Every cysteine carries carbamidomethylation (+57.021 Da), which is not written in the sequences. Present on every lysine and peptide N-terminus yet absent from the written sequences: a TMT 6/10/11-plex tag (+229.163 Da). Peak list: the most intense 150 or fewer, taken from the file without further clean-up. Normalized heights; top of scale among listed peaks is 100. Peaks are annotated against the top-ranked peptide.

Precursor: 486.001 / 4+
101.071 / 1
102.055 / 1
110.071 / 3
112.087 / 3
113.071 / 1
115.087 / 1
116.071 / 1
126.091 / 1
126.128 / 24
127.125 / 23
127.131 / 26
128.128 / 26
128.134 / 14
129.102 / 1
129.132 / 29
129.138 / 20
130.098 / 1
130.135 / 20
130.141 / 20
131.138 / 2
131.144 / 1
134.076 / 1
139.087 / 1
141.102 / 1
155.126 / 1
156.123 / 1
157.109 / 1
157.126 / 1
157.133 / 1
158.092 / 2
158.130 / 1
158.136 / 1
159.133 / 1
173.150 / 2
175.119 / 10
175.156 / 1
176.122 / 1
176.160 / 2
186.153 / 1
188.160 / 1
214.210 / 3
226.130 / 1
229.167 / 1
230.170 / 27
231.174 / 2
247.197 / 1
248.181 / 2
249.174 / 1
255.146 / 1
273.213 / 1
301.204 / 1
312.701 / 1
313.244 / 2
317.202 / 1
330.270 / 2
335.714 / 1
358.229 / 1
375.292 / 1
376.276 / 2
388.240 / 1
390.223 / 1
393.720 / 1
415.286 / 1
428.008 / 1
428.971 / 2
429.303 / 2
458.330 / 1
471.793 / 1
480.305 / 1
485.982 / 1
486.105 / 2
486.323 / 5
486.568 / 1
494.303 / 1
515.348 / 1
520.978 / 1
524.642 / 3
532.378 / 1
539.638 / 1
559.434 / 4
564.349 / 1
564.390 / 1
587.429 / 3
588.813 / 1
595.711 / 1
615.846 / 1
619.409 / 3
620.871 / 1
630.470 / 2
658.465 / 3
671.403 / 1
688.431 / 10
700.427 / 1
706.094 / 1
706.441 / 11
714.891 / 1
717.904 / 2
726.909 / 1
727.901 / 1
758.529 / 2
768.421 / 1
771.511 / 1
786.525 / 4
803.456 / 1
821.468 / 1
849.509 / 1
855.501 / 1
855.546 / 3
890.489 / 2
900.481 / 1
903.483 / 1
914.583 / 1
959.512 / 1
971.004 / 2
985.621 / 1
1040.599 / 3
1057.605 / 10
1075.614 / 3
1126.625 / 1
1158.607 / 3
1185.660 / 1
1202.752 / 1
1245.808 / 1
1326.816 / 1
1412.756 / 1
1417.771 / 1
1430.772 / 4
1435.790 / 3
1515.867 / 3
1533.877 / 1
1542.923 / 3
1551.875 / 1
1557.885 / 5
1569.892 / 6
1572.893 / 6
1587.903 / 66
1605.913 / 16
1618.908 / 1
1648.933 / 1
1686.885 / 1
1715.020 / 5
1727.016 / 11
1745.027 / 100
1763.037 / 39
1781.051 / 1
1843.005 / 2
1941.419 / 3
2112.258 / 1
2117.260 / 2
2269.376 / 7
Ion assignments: 175.119 = y1 +R, 532.378 = y2 +K, 619.409 = y3 +S, 587.429 = b1 +K, 658.465 = b2 +A, 786.525 = b3 +Q, 157.109 = y1-H2O, 158.092 = y1-NH3, 515.348 = y2-NH3, 301.204 = y3-H2O++, 688.431 = y4-H3PO4, 803.456 = y5-H3PO4, 890.489 = y6-H3PO4, 855.546 = b4-H3PO4, 471.793 = b5-H3PO4++, 1057.605 = b6-H3PO4, 559.434 = a1, 630.470 = a2, 758.529 = a3, 101.071 = immonium Q, 112.087 = immonium R-NH3, 230.170 = intact tag, 126.128 = reporter ion, 127.125 = reporter ion, 127.131 = reporter ion, 128.128 = reporter ion, 128.134 = reporter ion, 129.132 = reporter ion, 129.138 = reporter ion, 130.135 = reporter ion, 130.141 = reporter ion, 131.138 = reporter ion, 131.144 = reporter ion, 176.122 = y1 13C, 231.174 = intact tag 13C
Putative IDs:
1. KAQS[Phospho]SDS[Phospho]SKR (confidence 0.55)
2. KAQS[Phospho]S[Phospho]DSSKR (confidence 0.30)
The site of the modification is ambiguous.
From protein: Vacuolar protein sorting-associated protein 51 homolog (VPS51, Q9UID3) | Location: 637-646

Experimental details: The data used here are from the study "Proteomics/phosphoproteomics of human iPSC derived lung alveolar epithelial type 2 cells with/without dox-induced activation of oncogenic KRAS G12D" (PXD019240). Sample organism: Homo sapiens. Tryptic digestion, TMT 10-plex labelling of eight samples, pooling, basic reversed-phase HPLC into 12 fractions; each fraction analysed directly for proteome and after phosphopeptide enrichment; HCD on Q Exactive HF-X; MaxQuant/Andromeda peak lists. Experimental condition: strain: iPSC line with NKX2-1 GFP and SFTPC tdTomato reporters; material: iPSC-derived alveolar epithelial type 2 cells; genotype: doxycycline-inducible KRAS G12D in AAVS1; extract: phosphopeptide enrichment; tmt mix: doxycycline vs vehicle. The protease used was trypsin. The mass spectrometer was Q Exactive HF-X. Where isotope peaks gave a fragment's charge, it was converted to its singly charged m/z.